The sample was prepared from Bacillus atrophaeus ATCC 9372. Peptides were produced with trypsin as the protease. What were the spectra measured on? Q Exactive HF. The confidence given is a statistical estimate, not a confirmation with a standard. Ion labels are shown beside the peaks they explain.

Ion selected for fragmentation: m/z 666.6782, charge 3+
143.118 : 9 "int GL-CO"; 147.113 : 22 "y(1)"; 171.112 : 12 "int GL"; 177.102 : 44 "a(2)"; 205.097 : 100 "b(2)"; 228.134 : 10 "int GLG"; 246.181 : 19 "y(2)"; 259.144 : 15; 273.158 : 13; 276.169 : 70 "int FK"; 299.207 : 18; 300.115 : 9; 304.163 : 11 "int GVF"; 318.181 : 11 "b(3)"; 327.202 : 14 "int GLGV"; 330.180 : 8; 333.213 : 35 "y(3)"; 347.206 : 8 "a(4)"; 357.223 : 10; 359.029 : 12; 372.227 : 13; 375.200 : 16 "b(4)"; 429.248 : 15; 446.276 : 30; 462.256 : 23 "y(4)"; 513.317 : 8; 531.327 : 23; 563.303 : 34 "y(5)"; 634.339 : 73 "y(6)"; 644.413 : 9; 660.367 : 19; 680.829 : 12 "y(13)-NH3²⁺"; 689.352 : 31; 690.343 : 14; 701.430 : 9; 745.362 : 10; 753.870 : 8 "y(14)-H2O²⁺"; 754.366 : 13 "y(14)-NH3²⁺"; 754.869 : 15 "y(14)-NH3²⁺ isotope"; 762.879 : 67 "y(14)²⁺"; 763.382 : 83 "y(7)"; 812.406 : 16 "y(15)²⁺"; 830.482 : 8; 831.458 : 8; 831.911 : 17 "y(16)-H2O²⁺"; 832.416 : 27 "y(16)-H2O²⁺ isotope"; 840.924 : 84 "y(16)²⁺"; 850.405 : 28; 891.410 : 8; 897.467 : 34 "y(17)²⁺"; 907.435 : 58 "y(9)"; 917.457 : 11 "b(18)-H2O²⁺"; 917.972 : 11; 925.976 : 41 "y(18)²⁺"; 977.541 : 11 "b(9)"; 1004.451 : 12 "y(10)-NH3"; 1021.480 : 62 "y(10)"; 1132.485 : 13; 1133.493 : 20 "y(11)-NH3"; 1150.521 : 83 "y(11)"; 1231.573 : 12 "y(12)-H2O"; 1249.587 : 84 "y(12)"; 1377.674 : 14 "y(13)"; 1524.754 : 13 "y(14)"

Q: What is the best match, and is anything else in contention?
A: FGLGVFKVENGSEATESVK
How sure: 99%
Competing matches: nothing close

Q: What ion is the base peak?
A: m/z 205.097: b(2), the first 2 residues (FG), charge 1+.

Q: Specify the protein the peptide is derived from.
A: Glyoxal/methylglyoxal reductase (BATR1942_14645, A0ABM5M157), residues 20 to 38.

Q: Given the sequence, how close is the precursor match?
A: Error in ppm: +1.1 (calculated m/z 666.6775).

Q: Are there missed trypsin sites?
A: Cleavage did not occur after K7; the total is 1.